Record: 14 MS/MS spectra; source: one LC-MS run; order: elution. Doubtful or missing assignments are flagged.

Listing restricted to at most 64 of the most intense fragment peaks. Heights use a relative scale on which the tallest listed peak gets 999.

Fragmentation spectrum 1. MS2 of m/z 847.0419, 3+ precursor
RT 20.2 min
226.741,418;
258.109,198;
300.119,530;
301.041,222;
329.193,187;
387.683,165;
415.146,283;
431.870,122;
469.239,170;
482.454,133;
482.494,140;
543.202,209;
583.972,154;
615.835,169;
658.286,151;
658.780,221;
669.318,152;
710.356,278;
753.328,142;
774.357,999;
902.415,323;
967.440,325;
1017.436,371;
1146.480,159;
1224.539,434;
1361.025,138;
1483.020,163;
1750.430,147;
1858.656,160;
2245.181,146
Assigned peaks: 329.193 is y3+; 774.357 is y7+; 387.683 is y7++; 902.415 is y9+; 658.286 is y13++; 967.440 is b11+; 1224.539 is b14+; 710.356 is y7-CH4SO+; 753.328 is b17-H2O++; 258.109 is int(P[Oxidation]GS); 300.119 is int(GEP[Oxidation])
ID: GDTGPAGPKGEP[Oxidation]GSP[Oxidation]GENGAP[Oxidation]GQM[Oxidation]GPR
Confidence: 35%

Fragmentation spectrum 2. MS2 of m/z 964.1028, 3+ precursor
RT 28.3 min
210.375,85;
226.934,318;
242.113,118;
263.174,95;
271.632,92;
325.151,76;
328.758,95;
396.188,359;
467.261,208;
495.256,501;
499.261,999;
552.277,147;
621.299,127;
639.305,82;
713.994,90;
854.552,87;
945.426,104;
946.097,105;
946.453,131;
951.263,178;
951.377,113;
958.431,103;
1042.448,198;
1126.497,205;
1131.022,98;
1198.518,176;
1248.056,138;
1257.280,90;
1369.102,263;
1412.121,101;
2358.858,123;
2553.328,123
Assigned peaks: 499.261 is y5+; 1042.448 is y11+; 1126.497 is y24++; 1198.518 is y26++; 1248.056 is y27++; 325.151 is b4+; 396.188 is b5+; 495.256 is b6+; 552.277 is b7+; 639.305 is b8+; 621.299 is b8-H2O+; 467.261 is a6+; 958.431 is p-NH3+++; 242.113 is int(P[Oxidation]GA)
ID: GPP[Oxidation]GAVGSP[Oxidation]GVNGAP[Oxidation]GEAGRDGNP[Oxidation]GSDGPP[Oxidation]GR
Confidence: 35%

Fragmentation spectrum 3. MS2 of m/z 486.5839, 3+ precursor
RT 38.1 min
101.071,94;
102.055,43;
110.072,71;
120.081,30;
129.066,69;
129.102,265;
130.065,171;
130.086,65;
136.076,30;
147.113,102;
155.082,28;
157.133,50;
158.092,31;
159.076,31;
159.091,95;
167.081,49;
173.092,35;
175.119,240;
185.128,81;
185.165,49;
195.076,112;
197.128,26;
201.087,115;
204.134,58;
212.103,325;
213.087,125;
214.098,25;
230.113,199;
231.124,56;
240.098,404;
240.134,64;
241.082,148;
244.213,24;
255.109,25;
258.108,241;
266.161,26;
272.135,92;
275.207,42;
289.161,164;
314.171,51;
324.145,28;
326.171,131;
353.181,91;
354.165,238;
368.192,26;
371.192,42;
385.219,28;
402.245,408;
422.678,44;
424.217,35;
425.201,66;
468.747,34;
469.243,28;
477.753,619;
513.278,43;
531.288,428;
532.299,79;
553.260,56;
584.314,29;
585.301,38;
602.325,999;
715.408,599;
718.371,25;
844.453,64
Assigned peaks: 147.113 is y1+; 275.207 is y2+; 718.371 is y7+; 266.161 is b2+; 129.102 is y1-H2O+; 130.086 is y1-NH3+; 102.055 is imm. E; 110.072 is imm. H; 159.091 is imm. W
ID: KHWWTDAGAEKK picked at isotope +1
Confidence: 65%
Other possibilities: QQQEKDVEALNR [20%]
Another sequence also explains some of the peaks.

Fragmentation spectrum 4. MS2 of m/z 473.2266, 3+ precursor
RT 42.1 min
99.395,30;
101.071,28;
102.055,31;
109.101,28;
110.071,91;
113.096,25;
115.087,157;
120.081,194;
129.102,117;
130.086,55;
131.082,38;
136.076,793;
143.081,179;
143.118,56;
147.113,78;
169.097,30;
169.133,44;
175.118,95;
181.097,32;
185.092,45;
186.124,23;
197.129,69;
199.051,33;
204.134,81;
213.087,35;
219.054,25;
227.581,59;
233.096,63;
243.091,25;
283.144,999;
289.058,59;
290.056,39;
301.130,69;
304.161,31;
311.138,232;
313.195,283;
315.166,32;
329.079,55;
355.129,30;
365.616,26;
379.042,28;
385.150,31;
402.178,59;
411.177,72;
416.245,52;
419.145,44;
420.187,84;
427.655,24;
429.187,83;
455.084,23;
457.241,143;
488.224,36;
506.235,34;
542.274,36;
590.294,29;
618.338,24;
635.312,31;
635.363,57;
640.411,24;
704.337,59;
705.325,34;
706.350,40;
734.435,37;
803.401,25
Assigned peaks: 175.118 is y1+; 304.161 is y2+; 506.235 is y3+; 301.130 is b2+; 429.187 is b3+; 542.274 is b4+; 488.224 is y3-H2O+; 411.177 is b3-H2O+; 101.071 is imm. Q; 102.055 is imm. E; 110.071 is imm. H; 136.076 is imm. Y
ID: HYQINQQW[Oxidation]ER
Confidence: 45%

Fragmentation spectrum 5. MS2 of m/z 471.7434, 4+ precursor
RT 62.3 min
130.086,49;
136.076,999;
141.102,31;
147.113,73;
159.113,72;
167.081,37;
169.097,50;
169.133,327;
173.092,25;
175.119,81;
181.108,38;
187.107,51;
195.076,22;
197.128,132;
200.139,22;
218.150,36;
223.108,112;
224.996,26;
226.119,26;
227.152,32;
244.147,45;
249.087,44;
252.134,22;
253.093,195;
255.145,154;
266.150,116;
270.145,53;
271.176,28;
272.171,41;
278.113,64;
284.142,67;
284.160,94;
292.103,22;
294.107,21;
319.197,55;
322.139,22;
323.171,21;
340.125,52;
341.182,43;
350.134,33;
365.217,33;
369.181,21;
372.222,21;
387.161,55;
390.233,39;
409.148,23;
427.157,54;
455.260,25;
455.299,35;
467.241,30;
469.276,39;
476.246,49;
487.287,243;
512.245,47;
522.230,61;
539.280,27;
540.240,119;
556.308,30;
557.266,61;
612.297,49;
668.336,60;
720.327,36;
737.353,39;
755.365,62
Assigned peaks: 147.113 is y1+; 218.150 is y2+; 319.197 is y3+; 390.233 is y4+; 487.287 is y5+; 244.147 is y5++; 467.241 is y9++; 253.093 is b2+; 340.125 is b3+; 427.157 is b4+; 540.240 is b5+; 668.336 is b6+; 476.246 is b9++; 130.086 is y1-NH3+; 200.139 is y2-H2O+; 372.222 is y4-H2O+; 187.107 is y4-NH3++; 469.276 is y5-H2O+; 284.142 is y6-NH3++; 409.148 is b4-H2O+; 522.230 is b5-H2O+; 512.245 is a5+; 141.102 is int(PA-CO); 167.081 is int(N[Ammonia-loss]P-CO); 169.097 is int(PA); 169.133 is int(PV-CO); 173.092 is int(AT); 195.076 is int(N[Ammonia-loss]P); 197.128 is int(PV); 252.134 is int(PAT-H2O); 266.150 is int(PVS-H2O); 270.145 is int(PAT); 284.160 is int(PVS); 341.182 is int(PATA); 136.076 is imm. Y
ID: HDSSLKPVSVSYN[Ammonia-loss]PATAK
Confidence: 70%

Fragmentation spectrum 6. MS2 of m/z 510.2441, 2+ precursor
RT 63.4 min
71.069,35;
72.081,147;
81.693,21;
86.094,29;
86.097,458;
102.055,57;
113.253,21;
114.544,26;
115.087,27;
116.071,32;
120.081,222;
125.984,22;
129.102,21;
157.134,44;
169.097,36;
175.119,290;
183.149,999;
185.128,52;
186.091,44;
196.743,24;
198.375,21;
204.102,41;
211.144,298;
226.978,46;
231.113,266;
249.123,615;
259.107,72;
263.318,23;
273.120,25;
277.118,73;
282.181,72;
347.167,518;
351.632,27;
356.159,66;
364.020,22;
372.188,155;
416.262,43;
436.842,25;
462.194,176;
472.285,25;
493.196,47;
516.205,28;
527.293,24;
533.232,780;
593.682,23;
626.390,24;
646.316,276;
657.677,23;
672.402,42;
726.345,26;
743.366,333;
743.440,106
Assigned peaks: 175.119 is y1+; 347.167 is y3+; 462.194 is y4+; 533.232 is y5+; 646.316 is y6+; 743.366 is y7+; 372.188 is y7++; 277.118 is b2+; 273.120 is y2-NH3+; 516.205 is y5-NH3+; 726.345 is y7-NH3+; 259.107 is b2-H2O+; 356.159 is b3-H2O+; 102.055 is a1+; 249.123 is a2+; 157.134 is int(IA-CO); 183.149 is int(PI-CO); 185.128 is int(IA); 211.144 is int(PI); 282.181 is int(PIA); 86.097 is imm. L/I; 120.081 is imm. F
ID: EFPIAN[Deamidated]GDR
Confidence: 99%
Modifications: deamidation on N6

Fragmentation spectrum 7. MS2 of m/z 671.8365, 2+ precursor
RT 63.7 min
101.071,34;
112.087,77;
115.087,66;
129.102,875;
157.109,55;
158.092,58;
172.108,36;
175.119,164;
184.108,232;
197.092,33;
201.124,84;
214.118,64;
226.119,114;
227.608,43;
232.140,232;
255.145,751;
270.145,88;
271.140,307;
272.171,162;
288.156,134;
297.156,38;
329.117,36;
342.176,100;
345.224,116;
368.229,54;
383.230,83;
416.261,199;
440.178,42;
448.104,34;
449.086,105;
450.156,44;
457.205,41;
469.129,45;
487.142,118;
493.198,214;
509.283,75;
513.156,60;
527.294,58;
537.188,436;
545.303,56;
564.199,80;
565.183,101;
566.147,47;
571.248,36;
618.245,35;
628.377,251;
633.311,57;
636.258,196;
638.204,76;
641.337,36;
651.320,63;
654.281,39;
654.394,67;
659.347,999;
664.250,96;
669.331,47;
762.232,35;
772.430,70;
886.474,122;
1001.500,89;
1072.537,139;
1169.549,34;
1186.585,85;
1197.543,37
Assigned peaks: 175.119 is y1+; 232.140 is y2+; 345.224 is y3+; 416.261 is y4+; 545.303 is y5+; 772.430 is y8+; 886.474 is y9+; 1001.500 is y10+; 1072.537 is y11+; 1186.585 is y12+; 271.140 is b2+; 342.176 is b3+; 457.205 is b4+; 571.248 is b5+; 157.109 is y1-H2O+; 158.092 is y1-NH3+; 527.294 is y5-H2O+; 1169.549 is y12-NH3+; 440.178 is b4-NH3+; 129.102 is a1+; 112.087 is imm. R-NH3
ID: [Carbamidomethyl]-VNADNVGAEALGR
Confidence: 85%
Modifications: carbamidomethylation on the N-terminus

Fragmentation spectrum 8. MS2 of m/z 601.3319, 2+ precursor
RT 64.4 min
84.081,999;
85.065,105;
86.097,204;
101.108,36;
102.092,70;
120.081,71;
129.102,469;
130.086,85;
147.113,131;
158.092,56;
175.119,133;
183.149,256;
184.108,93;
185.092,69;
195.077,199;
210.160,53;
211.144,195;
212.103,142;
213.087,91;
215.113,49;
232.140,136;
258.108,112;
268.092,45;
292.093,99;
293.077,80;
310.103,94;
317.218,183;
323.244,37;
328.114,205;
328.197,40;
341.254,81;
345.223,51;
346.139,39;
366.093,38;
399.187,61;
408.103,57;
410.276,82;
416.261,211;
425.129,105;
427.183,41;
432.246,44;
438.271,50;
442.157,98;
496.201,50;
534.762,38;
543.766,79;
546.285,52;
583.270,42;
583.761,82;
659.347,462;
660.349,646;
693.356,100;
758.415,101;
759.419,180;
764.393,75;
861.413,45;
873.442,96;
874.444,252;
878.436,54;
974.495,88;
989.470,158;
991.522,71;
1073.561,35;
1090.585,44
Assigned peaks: none
ID: not identified

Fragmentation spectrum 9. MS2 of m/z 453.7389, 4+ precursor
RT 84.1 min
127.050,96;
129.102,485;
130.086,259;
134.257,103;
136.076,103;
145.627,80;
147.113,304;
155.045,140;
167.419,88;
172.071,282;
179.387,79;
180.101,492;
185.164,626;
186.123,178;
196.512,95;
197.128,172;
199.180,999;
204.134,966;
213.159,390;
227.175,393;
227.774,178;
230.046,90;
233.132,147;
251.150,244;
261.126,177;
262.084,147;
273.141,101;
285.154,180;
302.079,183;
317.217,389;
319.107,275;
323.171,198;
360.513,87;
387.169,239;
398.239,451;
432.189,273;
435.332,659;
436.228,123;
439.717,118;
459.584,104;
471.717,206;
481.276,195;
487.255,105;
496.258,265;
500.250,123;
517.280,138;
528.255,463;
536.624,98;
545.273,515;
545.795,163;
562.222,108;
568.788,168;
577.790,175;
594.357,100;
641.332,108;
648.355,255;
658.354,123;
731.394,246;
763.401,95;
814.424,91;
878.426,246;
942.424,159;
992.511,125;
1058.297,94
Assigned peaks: 147.113 is y1+; 204.134 is y2+; 317.217 is y3+; 648.355 is y6+; 942.424 is y8+; 471.717 is y8++; 528.255 is y9++; 577.790 is y10++; 227.175 is b2+; 398.239 is b4+; 545.273 is b5+; 658.354 is b6+; 129.102 is y1-H2O+; 130.086 is y1-NH3+; 186.123 is y2-H2O+; 481.276 is b5-CH4SO+; 594.357 is b6-CH4SO+; 641.332 is b6-NH3+; 199.180 is a2+; 517.280 is a5+; 285.154 is int(LGN); 319.107 is int(GNM[Oxidation]); 432.189 is int(LGNM[Oxidation])
ID: LLGNM[Oxidation]IVIM[Dioxidation]MGHHLGK
Confidence: 45%
Other possibilities: LLGNM[Oxidation]IVIMM[Dioxidation]GHHLGK [45%]
Too few site-determining ions to place the modification firmly.

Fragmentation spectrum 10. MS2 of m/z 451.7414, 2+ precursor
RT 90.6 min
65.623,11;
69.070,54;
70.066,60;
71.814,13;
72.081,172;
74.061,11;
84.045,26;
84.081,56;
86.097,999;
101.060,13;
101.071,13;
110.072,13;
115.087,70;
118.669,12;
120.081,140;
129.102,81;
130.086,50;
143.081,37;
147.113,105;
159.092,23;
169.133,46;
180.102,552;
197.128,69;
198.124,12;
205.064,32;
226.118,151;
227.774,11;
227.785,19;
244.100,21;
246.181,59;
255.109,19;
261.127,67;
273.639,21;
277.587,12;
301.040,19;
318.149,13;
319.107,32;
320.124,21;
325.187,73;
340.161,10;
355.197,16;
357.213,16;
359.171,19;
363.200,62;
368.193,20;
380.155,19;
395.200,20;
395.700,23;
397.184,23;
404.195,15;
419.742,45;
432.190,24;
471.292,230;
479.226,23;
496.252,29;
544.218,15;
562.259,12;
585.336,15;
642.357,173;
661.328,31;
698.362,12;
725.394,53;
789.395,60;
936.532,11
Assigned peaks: 147.113 is y1+; 246.181 is y2+; 471.292 is y4+; 585.336 is y5+; 642.357 is y6+; 789.395 is y7+; 395.200 is y7++; 261.127 is b2+; 318.149 is b3+; 432.190 is b4+; 129.102 is y1-H2O+; 130.086 is y1-NH3+; 357.213 is y3-NH3+; 725.394 is y7-CH4SO+; 363.200 is y7-CH4SO++; 197.128 is b2-CH4SO+; 368.193 is b4-CH4SO+; 404.195 is a4+; 419.742 is p-CH4SO++; 198.124 is int(PQ-CO); 205.064 is int(M[Oxidation]G); 226.118 is int(PQ); 319.107 is int(M[Oxidation]GN); 325.187 is int(PQV); 340.161 is int(NPQ); 397.184 is int(GNPQ); 70.066 is imm. P; 72.081 is imm. V; 84.045 is imm. Q-NH3; 84.081 is imm. K-NH3; 86.097 is imm. L/I; 101.071 is imm. Q
ID: IM[Oxidation]GNPQVK
Confidence: 99%
Modifications: oxidation on M2
Peptide ends: one end was not made by the enzyme

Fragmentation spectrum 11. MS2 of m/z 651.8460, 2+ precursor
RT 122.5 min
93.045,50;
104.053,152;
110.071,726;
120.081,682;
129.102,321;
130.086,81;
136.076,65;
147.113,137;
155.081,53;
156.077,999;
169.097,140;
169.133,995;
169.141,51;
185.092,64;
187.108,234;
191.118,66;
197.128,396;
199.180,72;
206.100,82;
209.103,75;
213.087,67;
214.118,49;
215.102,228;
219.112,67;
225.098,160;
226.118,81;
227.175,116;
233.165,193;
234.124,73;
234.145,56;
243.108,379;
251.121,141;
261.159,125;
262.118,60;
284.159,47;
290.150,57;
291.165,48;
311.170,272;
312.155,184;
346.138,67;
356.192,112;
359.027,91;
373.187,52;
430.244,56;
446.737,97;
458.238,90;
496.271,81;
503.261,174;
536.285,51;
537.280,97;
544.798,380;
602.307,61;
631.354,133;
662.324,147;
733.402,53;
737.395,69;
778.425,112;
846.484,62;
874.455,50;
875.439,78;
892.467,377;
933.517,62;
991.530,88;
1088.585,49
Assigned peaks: 156.077 is y1+; 243.108 is y2+; 356.192 is y3+; 503.261 is y4+; 631.354 is y5+; 778.425 is y6+; 892.467 is y7+; 446.737 is y7++; 991.530 is y8+; 496.271 is y8++; 1088.585 is y9+; 544.798 is y9++; 602.307 is y10++; 215.102 is b2+; 312.155 is b3+; 225.098 is y2-H2O+; 874.455 is y7-H2O+; 875.439 is y7-NH3+; 536.285 is y9-NH3++; 187.108 is a2+; 284.159 is a3+; 169.133 is int(PV-CO); 185.092 is int(DP-CO); 197.128 is int(PV); 213.087 is int(DP); 214.118 is int(VN); 233.165 is int(FL-CO); 234.124 is int(NF-CO); 261.159 is int(FL); 262.118 is int(NF); 311.170 is int(PVN); 458.238 is int(PVNF); 537.280 is int(NFKF); 733.402 is int(PVNFKF); 110.071 is imm. H; 120.081 is imm. F
ID: VDPVNFKFLSH
Confidence: 99%
Modifications: none
Peptide ends: one end was not made by the enzyme

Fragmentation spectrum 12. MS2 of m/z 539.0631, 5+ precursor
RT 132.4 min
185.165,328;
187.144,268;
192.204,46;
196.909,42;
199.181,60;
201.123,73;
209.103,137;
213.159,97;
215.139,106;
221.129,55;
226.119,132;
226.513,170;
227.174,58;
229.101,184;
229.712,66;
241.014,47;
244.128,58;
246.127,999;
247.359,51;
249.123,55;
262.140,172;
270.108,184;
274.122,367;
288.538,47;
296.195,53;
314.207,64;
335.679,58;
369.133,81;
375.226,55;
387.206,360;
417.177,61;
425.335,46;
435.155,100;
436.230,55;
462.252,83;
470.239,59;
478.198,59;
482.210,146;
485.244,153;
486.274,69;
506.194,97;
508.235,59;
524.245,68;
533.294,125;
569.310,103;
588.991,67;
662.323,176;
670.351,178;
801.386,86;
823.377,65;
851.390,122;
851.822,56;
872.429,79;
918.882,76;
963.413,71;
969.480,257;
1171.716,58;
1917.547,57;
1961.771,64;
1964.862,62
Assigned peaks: 262.140 is y2+; 375.226 is y3+; 462.252 is y4+; 533.294 is y5+; 670.351 is y6+; 335.679 is y6++; 801.386 is y7+; 872.429 is y8+; 969.480 is y9+; 485.244 is y9++; 274.122 is b2+; 387.206 is b3+; 486.274 is b4+; 244.128 is y2-H2O+; 569.310 is b5-H2O+; 246.127 is a2+; 185.165 is int(LV-CO); 187.144 is int(TL-CO); 199.181 is int(LL-CO); 201.123 is int(VT); 209.103 is int(HA); 213.159 is int(LV); 215.139 is int(TL); 221.129 is int(FT-CO); 227.174 is int(LL); 249.123 is int(FT); 270.108 is int(PGD); 296.195 is int(LVT-H2O); 314.207 is int(LVT); 369.133 is int(AC[Carbamidomethyl]H); 417.177 is int(PGDF); 435.155 is int(C[Carbamidomethyl]HH); 506.194 is int(AC[Carbamidomethyl]HH); 508.235 is int(PAMHA)
ID: C[Carbamidomethyl]LLVTLAC[Carbamidomethyl]HHPGDFTPAMHASLDK
Confidence: 90%
Modifications: carbamidomethylation on C1 and carbamidomethylation on C8
Peptide ends: one end was not made by the enzyme

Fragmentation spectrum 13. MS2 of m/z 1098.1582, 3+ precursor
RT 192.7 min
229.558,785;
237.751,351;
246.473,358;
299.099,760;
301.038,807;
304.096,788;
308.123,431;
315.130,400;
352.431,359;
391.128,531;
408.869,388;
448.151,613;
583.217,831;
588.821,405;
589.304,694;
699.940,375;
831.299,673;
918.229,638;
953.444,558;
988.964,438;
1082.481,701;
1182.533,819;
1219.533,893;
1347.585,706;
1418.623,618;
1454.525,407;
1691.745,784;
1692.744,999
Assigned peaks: 589.304 is y5+; 953.444 is y8+; 1082.481 is y9+; 1219.533 is y10+; 1347.585 is y11+; 1418.623 is y12+; 1691.745 is y14+; 988.964 is y16++; 1182.533 is b12-H2O+; 308.123 is int(SGY); 1692.744 is y14+ 13C
ID: NGMSGYYGVSLADWVC[Carbamidomethyl]LAQHESNYNTQAR picked at isotope +1
Confidence: 50%
Other possibilities: N[Deamidated]GMSGYYGVSLADWVC[Carbamidomethyl]LAQHESNYNTQAR [40%]
The extra dalton could be deamidation or an isotope peak.

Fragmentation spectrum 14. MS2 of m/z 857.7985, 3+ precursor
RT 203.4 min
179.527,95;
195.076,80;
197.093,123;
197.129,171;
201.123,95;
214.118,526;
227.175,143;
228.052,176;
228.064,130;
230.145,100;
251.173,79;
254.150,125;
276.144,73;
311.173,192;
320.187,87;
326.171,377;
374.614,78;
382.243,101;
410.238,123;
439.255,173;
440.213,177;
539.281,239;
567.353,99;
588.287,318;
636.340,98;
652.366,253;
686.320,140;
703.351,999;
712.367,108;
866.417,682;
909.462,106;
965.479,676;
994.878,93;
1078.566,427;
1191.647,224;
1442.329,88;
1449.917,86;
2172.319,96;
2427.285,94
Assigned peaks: 703.351 is y5+; 866.417 is y6+; 965.479 is y7+; 1078.566 is y8+; 1191.647 is y9+; 214.118 is b2+; 311.173 is b3+; 410.238 is b4+; 539.281 is b5+; 652.366 is b6+; 909.462 is b9+; 588.287 is y4-H2O+; 686.320 is y5-NH3+; 197.093 is b2-NH3+; 382.243 is a4+; 197.129 is int(PV); 201.123 is int(SL); 227.175 is int(LL); 326.171 is int(PVE); 439.255 is int(PVEI); 440.213 is int(NPVE)
ID: VNPVEIGAESLASLLIVYPW[Oxidation]TQR
Confidence: 45%
Other possibilities: VNPVEIGAESLASLLIVYP[Oxidation]WTQR [30%]
Too few site-determining ions to place the modification firmly.

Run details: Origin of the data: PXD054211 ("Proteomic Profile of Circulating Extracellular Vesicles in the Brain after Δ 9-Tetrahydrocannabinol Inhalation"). The biological material was derived from Rattus norvegicus. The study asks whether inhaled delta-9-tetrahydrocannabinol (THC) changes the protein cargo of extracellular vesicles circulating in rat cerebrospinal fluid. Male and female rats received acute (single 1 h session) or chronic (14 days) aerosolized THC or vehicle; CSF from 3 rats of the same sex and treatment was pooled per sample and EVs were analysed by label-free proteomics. Recorded for this sample: strain: Wistar; material: cerebrospinal fluid extracellular vesicles; extract: size-exclusion EV isolation, RIPA lysis, tryptic digest. Digestion enzyme: trypsin. Recorded on Q Exactive HF-X.